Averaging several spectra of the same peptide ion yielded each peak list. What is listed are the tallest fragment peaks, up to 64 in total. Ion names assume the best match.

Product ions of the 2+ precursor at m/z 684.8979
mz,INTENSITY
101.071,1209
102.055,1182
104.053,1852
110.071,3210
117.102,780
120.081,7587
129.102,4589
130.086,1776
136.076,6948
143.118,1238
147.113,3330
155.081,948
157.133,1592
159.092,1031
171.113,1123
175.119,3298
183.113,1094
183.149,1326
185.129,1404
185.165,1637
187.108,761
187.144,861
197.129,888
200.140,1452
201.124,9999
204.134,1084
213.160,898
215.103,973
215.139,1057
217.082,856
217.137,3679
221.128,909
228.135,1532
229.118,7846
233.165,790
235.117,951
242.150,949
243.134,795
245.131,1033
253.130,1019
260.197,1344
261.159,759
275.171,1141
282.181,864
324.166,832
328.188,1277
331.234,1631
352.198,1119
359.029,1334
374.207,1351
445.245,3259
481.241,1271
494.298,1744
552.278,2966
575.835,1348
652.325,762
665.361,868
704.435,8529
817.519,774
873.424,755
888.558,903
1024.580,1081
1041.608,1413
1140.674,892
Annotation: [(147.113, "y1 +K"), (260.197, "y2 +I"), (331.234, "y3 +A"), (494.298, "y4 +Y"), (704.435, "y6 +PL"), (817.519, "y7 +I"), (888.558, "y8 +A"), (1041.608, "y9 +H[+15.9949]"), (1140.674, "y10 +V"), (229.118, "b2 +DL"), (328.188, "b3 +V"), (481.241, "b4 +H[+15.9949]"), (552.278, "b5 +A"), (665.361, "b6 +I"), (129.102, "y1-H2O"), (130.086, "y1-NH3"), (1024.580, "y9-NH3"), (201.124, "a2"), (157.133, "AI-CO internal"), (185.129, "AI internal"), (185.165, "LV-CO internal"), (213.160, "LV internal"), (253.130, "VH[+15.9949] internal"), (282.181, "AIP internal"), (324.166, "VH[+15.9949]A internal"), (374.207, "PLY internal"), (445.245, "PLYA internal"), (110.071, "imm H"), (136.076, "imm Y")]
Likeliest peptide: DLVH[+15.9949]AIPLYAIK
Conf.: very high
Lower-ranked matches: none found
Formula: C65H105N15O17 | Theoretical neutral mass: 1367.7813 Da | Intensity explained: 61% | Bonds covered: 9 of 11 | Source protein: Aconitate hydratase B (acnB, P36683) | Residues: 548-559 | Order taken from the database: D1-L2, P7-L8

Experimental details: Organism(s): Escherichia coli. Fragmentation = HCD.